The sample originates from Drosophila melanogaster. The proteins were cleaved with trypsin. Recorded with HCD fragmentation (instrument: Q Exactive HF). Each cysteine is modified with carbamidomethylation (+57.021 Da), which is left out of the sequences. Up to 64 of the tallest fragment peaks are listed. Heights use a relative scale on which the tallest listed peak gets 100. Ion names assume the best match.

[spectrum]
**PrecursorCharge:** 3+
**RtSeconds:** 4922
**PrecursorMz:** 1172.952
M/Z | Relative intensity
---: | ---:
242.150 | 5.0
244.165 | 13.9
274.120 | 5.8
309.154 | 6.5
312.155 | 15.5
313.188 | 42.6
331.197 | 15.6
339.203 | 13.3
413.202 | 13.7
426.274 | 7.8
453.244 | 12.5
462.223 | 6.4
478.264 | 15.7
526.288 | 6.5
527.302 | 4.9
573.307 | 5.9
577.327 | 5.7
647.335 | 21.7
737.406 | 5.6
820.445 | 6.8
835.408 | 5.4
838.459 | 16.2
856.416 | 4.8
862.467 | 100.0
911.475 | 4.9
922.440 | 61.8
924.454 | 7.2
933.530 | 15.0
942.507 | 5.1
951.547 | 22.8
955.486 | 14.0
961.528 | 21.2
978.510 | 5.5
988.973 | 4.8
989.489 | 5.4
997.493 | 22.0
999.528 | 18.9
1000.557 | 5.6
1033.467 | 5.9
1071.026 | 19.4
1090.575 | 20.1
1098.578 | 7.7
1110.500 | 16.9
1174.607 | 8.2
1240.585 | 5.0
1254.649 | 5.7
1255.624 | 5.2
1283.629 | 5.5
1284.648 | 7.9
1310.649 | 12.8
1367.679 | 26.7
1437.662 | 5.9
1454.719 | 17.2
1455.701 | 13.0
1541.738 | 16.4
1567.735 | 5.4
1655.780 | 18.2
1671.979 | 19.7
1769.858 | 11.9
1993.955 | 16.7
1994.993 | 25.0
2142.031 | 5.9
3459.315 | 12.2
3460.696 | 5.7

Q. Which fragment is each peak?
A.
- y8+, 862.467
- b3+, 313.188
- y13+, 1367.679
- b9+, 951.547
- y19++, 997.493
- y9+, 961.528
- y10+, 1090.575
- y20++, 1071.026
- y16+, 1655.780
- y14+, 1454.719
- y19+, 1993.955
- y15+, 1541.738
- b8+, 838.459
- y4+, 478.264
- y3+, 331.197
- int PVD, 312.155
- b9-H2O+, 933.530
- y2+, 244.165
- int PVDT, 413.202
- int QLP, 339.203
- y12+, 1310.649
- int PQLN, 453.244
- b4+, 426.274
- b8-H2O+, 820.445
- int PVDTL, 526.288
- y14-NH3+, 1437.662
- y5+, 577.327
- b7+, 737.406
- y24++, 1283.629
- int LQ, 242.150
- y19-NH3++, 988.973

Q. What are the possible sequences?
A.
#1 ALQLPVDTLPQTVFPQLNSSGGYEVPSTVFSPK | 0.99

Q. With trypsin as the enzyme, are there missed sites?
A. Zero.

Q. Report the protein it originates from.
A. Z band alternatively spliced PDZ-motif protein 66, isoform E (Zasp66, Q8IQB4), residues 167 to 199 (other genes whose proteins hold it: 1).

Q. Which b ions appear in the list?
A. b3, b4, b7, b8 and b9.